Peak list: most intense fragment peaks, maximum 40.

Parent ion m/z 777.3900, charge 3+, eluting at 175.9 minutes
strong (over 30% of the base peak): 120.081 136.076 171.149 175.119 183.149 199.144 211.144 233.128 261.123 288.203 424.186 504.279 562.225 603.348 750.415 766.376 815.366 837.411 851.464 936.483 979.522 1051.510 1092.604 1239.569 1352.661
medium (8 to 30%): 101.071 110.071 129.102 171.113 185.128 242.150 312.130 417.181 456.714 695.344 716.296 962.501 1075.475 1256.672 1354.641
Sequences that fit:
  SSHYSPGVPYYLQTFVSEIR (0.99)
PTMs: none
Precursor mass error: +4.4 ppm
Share of listed intensity explained: 62%
Order taken from the database: S1-H3, Y4-S5, P6-G7, S17-E18
Fragment annotation: 101.071 = Q immonium | 110.071 = H immonium | 120.081 = F immonium | 136.076 = Y immonium | 175.119 = y1 | 233.128 = internal-PY-CO | 242.150 = internal-LQ | 261.123 = internal-PY | 288.203 = y2 | 312.130 = b3 | 424.186 = internal-PYY | 456.714 = b9++ | 504.279 = y4 | 562.225 = b5 | 603.348 = y5 | 716.296 = b7 | 750.415 = y6 | 766.376 = internal-PYYLQT | 815.366 = b8 | 851.464 = y7 | 962.501 = y8-NH3 | 979.522 = y8 | 1075.475 = b10 | 1092.604 = y9

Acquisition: Species: Homo sapiens. Sample conditions: material: breast tumour tissue (FFPE) spiked with super-SILAC mix. Fragmentation mode: HCD.